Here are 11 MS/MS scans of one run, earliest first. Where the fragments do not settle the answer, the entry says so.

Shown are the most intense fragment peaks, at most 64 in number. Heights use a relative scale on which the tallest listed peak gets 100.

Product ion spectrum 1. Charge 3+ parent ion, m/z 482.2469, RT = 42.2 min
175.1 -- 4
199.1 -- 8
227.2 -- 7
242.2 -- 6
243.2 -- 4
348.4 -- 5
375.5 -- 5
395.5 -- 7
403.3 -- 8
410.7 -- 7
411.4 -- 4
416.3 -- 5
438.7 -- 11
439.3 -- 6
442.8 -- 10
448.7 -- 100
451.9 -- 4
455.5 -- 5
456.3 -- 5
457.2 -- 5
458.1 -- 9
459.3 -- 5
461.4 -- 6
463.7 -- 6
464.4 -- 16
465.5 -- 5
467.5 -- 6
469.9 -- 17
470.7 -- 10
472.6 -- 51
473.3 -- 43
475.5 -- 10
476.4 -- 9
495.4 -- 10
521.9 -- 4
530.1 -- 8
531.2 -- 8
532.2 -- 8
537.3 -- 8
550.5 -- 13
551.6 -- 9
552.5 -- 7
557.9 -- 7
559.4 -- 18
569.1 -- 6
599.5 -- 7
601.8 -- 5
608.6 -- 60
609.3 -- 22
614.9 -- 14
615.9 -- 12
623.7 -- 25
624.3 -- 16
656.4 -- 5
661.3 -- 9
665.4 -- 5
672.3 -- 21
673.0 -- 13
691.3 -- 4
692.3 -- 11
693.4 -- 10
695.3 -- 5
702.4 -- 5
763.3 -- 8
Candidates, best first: unknown
Measured neutral mass: 1443.719 Da

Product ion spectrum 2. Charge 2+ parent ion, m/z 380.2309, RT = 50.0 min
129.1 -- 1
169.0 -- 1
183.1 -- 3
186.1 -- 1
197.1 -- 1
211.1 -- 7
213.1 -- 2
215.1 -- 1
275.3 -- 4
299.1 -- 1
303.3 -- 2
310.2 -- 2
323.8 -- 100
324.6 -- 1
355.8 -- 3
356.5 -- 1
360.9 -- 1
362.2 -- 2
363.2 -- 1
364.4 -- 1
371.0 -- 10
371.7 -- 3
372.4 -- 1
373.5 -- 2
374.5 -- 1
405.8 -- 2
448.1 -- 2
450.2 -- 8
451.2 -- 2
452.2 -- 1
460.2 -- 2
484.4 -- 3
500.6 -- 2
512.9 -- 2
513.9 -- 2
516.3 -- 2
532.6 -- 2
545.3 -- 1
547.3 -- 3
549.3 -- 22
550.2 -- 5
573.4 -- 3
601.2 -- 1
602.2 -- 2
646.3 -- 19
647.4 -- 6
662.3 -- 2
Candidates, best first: no peptide assigned
Measured neutral mass: 758.447 Da

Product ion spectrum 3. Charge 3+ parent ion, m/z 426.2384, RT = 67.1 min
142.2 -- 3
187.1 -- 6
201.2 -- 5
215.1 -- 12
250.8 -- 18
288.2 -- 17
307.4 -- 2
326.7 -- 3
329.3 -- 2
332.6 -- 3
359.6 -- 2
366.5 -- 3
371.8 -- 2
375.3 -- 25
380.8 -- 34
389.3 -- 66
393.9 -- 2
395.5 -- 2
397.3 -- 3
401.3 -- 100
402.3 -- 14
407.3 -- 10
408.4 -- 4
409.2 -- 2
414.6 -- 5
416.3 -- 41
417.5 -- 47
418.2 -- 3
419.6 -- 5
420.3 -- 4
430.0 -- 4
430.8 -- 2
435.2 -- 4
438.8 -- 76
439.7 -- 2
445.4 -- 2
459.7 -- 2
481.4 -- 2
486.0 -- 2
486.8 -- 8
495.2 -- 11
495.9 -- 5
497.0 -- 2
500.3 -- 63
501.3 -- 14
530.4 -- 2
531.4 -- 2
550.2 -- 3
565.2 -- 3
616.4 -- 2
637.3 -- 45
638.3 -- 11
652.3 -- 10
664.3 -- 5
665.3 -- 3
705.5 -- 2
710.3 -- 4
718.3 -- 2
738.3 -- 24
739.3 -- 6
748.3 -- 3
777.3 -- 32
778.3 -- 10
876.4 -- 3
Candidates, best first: {"YRDDNLVLIR": 0.90}
Modified residues: none
Calculated monoisotopic mass: 1275.6935 Da
Bond coverage: 6 of 9
Measured neutral mass: 1275.693 Da
Assignments: 288.2 is y2 +IR | 401.3 is y3 +L | 201.2 is y3++ | 500.3 is y4 +V | 250.8 is y4++ | 307.4 is y5++ +L | 435.2 is b3 +YRD | 550.2 is b4 +D | 664.3 is b5 +N | 332.6 is b5++ | 777.3 is b6 +L | 389.3 is b6++ | 876.4 is b7 +V | 438.8 is b7++ | 495.2 is b8++ +L | 407.3 is a3 | 402.3 is y3 13C | 501.3 is y4 13C | 665.3 is b5 13C | 778.3 is b6 13C

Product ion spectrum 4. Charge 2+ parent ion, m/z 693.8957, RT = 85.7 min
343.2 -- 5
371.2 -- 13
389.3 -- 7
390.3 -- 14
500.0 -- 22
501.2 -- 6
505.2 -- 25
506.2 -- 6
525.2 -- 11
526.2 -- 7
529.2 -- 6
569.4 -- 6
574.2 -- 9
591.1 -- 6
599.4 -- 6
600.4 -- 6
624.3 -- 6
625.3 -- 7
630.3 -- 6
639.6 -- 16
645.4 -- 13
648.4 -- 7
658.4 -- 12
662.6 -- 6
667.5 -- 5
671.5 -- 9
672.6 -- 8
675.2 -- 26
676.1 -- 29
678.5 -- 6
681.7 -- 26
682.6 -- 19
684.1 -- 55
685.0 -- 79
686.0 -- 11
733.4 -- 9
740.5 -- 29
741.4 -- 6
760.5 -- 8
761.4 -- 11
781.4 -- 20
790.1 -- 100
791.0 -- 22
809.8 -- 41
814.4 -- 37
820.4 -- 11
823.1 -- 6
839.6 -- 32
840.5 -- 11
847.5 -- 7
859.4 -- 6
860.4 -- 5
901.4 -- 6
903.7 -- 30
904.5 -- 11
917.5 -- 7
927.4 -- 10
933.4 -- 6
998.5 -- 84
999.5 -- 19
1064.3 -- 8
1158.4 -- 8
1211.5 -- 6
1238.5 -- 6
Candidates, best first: no peptide assigned
Measured neutral mass: 1385.777 Da

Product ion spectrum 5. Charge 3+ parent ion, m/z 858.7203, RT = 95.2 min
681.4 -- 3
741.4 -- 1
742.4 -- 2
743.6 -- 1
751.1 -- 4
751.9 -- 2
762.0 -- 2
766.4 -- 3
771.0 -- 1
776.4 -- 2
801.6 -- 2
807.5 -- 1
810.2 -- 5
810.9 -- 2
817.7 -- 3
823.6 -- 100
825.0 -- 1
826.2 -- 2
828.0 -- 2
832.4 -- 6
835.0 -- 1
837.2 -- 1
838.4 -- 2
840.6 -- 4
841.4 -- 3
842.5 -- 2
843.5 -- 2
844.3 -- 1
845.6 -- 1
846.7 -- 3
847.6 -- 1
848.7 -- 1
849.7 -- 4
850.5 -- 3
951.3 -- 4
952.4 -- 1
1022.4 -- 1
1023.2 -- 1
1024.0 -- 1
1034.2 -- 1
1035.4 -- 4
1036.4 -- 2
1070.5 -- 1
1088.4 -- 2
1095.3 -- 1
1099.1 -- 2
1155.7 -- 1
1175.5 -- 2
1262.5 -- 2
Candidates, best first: no reliable match
Measured neutral mass: 2573.139 Da

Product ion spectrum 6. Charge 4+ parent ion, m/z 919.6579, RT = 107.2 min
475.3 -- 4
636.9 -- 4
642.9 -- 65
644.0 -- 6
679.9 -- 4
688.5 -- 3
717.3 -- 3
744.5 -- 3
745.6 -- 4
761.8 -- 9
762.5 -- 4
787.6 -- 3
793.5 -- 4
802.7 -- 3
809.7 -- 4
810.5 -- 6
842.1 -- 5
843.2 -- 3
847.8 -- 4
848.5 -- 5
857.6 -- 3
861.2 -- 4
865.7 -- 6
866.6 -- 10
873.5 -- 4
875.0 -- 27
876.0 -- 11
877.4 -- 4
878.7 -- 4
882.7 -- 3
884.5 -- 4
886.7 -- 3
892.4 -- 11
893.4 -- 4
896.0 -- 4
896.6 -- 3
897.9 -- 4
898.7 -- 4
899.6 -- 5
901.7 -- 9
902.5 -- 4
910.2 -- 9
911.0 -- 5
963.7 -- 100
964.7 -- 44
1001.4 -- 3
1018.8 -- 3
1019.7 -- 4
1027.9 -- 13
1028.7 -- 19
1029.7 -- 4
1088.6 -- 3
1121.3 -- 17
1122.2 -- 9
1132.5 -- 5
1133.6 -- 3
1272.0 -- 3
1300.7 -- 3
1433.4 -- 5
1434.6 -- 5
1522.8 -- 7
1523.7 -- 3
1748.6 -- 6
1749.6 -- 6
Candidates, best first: no reliable match
Measured neutral mass: 3674.602 Da

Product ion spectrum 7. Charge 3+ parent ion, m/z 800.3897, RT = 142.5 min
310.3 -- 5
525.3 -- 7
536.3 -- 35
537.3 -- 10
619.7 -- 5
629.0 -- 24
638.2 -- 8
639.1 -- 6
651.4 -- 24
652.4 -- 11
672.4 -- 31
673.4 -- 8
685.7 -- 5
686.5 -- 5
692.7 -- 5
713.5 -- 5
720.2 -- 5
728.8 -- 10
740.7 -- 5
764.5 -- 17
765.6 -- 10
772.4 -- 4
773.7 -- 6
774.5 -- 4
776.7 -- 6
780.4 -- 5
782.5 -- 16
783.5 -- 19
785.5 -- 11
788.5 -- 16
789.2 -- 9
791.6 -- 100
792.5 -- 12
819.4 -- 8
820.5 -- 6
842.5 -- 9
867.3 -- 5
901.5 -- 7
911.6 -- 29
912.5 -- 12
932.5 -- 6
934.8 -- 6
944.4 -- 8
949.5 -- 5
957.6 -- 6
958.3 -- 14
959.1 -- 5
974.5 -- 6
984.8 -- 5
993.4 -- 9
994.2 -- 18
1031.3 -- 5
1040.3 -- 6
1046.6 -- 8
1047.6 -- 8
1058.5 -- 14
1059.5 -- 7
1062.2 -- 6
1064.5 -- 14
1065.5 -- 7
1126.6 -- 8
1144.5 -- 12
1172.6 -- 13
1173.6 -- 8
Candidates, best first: none found
Measured neutral mass: 2398.147 Da

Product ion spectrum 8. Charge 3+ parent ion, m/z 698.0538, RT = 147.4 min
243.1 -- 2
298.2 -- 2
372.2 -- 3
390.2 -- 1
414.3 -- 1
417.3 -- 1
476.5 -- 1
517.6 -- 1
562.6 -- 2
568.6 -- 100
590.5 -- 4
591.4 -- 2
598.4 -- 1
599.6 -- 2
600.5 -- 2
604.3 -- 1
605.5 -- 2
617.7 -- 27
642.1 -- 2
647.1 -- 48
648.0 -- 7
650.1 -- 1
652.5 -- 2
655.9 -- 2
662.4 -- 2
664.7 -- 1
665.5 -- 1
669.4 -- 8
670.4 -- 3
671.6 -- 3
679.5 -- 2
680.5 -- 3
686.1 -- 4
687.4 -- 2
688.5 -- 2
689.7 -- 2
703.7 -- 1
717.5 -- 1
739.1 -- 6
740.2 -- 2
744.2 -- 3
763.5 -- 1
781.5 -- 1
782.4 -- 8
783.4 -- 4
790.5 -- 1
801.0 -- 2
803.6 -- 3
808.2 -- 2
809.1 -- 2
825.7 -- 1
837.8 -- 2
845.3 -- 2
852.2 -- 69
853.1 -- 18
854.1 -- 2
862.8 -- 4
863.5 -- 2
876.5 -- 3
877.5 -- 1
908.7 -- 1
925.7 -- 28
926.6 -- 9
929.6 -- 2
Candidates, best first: {"EIFPEAIIFRPADIYGIK": 0.90}
Modified residues: none
Calculated monoisotopic mass: 2091.1405 Da
Bond coverage: 8 of 17
Measured neutral mass: 2091.140 Da
Assignments: 876.5 is y8 | 590.5 is y10++ +FR | 647.1 is y11++ +I | 739.1 is y13++ +AI | 803.6 is y14++ +E | 852.2 is y15++ +P | 568.6 is y15+++ | 925.7 is y16++ +F | 617.7 is y16+++ | 687.4 is b6 | 372.2 is b3-H2O | 669.4 is b6-H2O | 782.4 is b7-H2O | 670.4 is b6-H2O 13C | 783.4 is b7-H2O 13C | 877.5 is y8 13C

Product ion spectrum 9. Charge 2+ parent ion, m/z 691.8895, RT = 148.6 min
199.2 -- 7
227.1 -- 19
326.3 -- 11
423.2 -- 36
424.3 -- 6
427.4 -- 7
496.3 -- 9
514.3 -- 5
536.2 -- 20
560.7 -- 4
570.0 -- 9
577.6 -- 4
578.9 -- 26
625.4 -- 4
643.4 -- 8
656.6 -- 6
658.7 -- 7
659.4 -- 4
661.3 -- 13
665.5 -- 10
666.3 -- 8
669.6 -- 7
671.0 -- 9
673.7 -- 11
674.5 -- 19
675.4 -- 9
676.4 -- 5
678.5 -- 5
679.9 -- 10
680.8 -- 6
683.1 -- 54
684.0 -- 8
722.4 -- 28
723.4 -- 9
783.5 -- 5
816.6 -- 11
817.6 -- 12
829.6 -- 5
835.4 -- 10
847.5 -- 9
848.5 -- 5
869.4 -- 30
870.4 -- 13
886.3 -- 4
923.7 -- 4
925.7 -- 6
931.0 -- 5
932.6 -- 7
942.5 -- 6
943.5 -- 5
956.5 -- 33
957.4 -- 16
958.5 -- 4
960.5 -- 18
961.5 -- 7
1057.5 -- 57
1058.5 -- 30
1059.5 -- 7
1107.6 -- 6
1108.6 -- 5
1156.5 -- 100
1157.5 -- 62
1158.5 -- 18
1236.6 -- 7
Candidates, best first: no confident match
Measured neutral mass: 1381.764 Da

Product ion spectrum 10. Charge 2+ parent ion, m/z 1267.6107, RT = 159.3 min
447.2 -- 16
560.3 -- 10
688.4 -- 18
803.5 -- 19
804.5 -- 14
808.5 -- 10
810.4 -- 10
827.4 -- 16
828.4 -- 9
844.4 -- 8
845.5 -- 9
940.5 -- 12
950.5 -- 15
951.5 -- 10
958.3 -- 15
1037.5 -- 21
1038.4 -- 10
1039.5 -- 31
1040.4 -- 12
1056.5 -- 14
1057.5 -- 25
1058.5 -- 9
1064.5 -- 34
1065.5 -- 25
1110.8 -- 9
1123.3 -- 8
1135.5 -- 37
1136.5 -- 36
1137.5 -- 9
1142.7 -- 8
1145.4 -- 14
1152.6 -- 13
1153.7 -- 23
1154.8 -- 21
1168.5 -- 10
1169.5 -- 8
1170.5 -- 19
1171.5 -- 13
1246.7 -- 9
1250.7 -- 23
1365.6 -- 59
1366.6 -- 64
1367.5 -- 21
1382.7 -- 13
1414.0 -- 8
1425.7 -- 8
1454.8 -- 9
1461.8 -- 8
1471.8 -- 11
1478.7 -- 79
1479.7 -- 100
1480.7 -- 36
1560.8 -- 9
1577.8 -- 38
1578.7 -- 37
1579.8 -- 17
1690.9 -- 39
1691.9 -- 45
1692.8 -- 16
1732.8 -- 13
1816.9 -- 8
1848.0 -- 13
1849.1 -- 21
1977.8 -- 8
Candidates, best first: unknown
Measured neutral mass: 2533.207 Da

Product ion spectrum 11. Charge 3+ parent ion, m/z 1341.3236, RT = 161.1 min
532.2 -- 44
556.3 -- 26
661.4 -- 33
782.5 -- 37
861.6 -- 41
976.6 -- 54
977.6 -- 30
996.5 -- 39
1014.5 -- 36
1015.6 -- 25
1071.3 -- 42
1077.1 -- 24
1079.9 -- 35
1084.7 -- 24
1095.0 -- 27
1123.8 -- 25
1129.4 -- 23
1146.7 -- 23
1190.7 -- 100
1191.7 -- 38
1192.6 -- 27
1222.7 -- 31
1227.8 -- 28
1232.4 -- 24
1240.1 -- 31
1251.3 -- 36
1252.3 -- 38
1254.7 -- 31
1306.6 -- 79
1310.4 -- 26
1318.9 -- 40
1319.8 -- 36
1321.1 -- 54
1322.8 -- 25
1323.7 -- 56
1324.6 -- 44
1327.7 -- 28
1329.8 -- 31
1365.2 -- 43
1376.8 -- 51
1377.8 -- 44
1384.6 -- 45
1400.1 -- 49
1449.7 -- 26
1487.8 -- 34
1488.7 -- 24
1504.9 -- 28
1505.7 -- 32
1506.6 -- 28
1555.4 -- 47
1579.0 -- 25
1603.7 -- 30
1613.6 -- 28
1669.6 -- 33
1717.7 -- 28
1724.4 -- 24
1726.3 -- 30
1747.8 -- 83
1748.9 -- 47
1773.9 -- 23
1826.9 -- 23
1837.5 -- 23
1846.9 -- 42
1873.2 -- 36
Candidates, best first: {"QLESDILDVNEIFKDLATMVNEQGETIDSIEGNVDK": 0.90}
Modified residues: none
Calculated monoisotopic mass: 4020.9362 Da
Bond coverage: 11 of 35
Measured neutral mass: 4020.949 Da
Assignments: 661.4 is y6 | 861.6 is y8 +SI | 976.6 is y9 +D | 1190.7 is y11 +TI | 1319.8 is y12 +E | 1376.8 is y13 +G | 1504.9 is y14 +Q | 1747.8 is y16 +NE | 1846.9 is y17 +V | 1505.7 is y27++ | 1826.9 is y33++ | 1323.7 is b23++ | 556.3 is b5-NH3 | 782.5 is b7-NH3 | 996.5 is b9-NH3 | 1129.4 is b20-H2O++ | 977.6 is y9 13C | 1191.7 is y11 13C | 1377.8 is y13 13C | 1748.9 is y16 13C

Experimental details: The biological material was derived from Magallana gigas. The digest was prepared with trypsin. The method of fragmentation was CID. Fragment tolerance: 0.5 m/z.